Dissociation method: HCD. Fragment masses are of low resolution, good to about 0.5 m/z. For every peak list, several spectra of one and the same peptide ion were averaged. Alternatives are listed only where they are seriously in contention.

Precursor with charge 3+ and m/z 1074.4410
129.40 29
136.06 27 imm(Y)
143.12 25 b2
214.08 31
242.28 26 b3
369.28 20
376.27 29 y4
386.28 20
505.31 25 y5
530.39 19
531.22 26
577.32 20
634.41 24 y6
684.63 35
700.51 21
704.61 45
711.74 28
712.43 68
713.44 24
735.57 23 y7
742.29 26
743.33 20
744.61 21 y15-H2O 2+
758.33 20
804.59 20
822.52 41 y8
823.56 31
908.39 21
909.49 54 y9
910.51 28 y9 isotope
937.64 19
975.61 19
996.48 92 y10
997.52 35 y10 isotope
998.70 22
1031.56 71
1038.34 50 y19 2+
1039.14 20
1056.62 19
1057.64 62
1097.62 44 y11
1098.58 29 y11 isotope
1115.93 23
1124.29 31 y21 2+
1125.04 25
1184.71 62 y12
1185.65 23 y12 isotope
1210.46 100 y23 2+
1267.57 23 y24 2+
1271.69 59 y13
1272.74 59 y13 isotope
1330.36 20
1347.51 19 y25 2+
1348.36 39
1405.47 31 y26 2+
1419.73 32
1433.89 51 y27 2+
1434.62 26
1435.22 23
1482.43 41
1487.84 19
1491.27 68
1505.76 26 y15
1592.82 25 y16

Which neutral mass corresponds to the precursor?
(m/z − 1.00728) × 3 = 3220.301 Da.

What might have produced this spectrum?
AAVNGDC[+57.0215]DGDGDRYYSSFSSTSSSTEEASAK [0.99]

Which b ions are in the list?
b2 and b3.